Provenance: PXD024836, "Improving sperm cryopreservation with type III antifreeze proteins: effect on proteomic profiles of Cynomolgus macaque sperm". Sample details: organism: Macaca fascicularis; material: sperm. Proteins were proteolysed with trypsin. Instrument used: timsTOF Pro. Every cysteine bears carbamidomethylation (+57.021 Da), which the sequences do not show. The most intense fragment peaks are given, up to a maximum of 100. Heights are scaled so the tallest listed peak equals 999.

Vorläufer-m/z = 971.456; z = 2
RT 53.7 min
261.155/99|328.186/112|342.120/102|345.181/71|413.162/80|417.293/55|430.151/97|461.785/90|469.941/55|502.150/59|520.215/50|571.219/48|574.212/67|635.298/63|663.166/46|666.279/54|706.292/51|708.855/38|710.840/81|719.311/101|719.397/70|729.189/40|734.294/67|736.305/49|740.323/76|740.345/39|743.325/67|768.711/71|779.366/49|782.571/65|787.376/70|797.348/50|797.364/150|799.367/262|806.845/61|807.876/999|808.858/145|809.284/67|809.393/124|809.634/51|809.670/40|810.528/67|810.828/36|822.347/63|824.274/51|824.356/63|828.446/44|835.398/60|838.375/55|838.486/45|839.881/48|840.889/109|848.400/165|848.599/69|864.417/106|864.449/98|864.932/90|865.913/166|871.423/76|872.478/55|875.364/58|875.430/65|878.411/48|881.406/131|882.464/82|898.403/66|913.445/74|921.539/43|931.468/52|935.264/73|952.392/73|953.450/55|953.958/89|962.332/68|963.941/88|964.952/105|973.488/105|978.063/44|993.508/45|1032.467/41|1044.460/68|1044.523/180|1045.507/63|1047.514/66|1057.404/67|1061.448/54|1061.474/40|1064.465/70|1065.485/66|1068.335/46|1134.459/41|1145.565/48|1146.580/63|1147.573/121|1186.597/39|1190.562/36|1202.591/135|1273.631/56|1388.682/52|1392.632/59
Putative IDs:
1) DVLPEDAGTYYCVK(+43.01)LR | 80%
Annotation: b3 = 328.186, internal-PEDA = 413.162, b7 = 740.345, b8-H2O = 779.366, b8 = 797.364, y13-NH3^2 = 799.367, y13^2 = 807.876, y14^2 = 864.417, y6-NH3 = 864.449, b9 = 898.403, y7 = 1044.523, b10 = 1061.474, y8 = 1145.565, y9 = 1202.591, y10 = 1273.631